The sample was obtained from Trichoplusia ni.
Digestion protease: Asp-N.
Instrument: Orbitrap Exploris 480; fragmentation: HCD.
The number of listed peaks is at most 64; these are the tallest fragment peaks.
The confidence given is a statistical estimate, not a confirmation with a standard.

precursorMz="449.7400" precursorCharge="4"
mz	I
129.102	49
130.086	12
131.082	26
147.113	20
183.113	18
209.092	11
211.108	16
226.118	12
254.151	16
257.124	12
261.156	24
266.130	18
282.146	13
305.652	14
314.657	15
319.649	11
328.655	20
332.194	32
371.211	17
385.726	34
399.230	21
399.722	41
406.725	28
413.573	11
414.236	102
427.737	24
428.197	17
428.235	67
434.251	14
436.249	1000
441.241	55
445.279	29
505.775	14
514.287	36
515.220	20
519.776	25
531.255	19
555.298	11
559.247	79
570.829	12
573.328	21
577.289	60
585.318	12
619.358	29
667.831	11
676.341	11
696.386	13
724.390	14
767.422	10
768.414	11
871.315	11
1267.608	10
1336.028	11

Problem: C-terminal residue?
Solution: Lysine, i.e. K.

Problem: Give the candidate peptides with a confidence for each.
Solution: DERGTPLNRNPTIANK, probability 0.99

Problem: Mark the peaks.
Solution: y1 147.113 | y2 261.156 | y2^2 131.082 | y3 332.194 | y4 445.279 | y9^2 514.287 | y10^2 570.829 | y11^2 619.358 | b5 559.247 | b6^2 328.655 | b10^2 577.289 | b12^2 676.341 | y1-H2O 129.102 | y1-NH3 130.086 | y9-NH3^2 505.775 | b6-H2O^2 319.649 | b12-NH3^2 667.831 | a5 531.255

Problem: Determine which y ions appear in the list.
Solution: y1, y2, y3, y4, y9, y10 and y11.